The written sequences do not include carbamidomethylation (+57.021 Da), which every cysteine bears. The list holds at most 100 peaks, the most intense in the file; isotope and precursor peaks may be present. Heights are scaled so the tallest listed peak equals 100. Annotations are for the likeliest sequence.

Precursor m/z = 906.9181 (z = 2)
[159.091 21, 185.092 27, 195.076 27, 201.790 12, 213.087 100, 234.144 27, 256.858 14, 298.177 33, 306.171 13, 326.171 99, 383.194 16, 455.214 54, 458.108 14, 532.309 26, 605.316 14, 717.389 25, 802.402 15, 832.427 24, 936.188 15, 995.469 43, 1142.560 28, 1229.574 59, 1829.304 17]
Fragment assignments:
185.092: a2
195.076: b2-H2O
213.087: b2
234.144: y2
298.177: a3
326.171: b3
455.214: b4
532.309: y5
717.389: y7
995.469: y9
1142.560: y10
1229.574: y11
Possible sequences:
1. [Formyl]-SPIEESFYDNAANLSK - 90%
Modified residues: formylation on the N-terminus; Mass error: +0.2 ppm; Matched intensity: 76%; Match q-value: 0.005; Protein match: Outer membrane receptor proteins, mostly Fe transport (SAMN05444388_101690, A0A1M5H4G5); Protein's organism: Flavobacterium johnsoniae

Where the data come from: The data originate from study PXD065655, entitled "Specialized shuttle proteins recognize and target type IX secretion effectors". Sample organism: Flavobacterium johnsoniae. Conditions of this sample: strain: CJ1827 (streptomycin-resistant derivative of ATCC 17061); material: cell lysate; medium: Casitone Yeast Extract (CYE); extract: anti-GFP co-immunoprecipitation after DSSO cross-linking. The protease here was trypsin. MS instrument: Q Exactive Plus. Fragments with a clear isotope pattern were recalculated as singly charged ions.